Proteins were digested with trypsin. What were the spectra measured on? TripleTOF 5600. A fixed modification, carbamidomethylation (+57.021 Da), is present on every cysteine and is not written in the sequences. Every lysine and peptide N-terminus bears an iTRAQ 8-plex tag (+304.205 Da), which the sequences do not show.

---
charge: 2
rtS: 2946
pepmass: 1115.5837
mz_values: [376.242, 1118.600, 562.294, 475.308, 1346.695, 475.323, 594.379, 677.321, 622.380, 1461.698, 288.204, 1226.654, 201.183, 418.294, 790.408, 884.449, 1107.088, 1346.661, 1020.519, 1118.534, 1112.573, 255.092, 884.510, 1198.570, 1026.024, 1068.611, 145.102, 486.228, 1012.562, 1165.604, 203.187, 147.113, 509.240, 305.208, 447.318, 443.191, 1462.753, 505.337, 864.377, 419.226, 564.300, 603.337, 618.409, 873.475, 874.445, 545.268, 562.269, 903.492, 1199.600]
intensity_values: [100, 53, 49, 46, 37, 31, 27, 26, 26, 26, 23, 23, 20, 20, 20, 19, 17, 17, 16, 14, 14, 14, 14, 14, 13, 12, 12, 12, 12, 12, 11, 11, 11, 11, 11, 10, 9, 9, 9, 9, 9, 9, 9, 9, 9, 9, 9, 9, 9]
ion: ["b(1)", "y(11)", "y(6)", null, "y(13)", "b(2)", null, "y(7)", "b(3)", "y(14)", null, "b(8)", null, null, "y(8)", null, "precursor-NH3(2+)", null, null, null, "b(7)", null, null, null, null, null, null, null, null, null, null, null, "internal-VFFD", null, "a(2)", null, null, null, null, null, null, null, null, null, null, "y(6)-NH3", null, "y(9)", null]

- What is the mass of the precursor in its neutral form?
  That works out to 2229.153 Da: (m/z − 1.00728) × 2.

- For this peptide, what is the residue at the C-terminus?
  Residue: arginine (R).

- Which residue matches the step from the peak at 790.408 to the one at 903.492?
  The difference is 113.084, which corresponds to leucine or isoleucine (L/I), residue mass 113.084.

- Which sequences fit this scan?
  {"AVFFDLDNTLIDTAGASR": "high"}

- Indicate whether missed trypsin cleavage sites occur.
  Missed sites: 0.

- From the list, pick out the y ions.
  y6, y7, y8, y9, y11, y13 and y14.

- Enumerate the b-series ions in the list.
  b1, b2, b3, b7 and b8.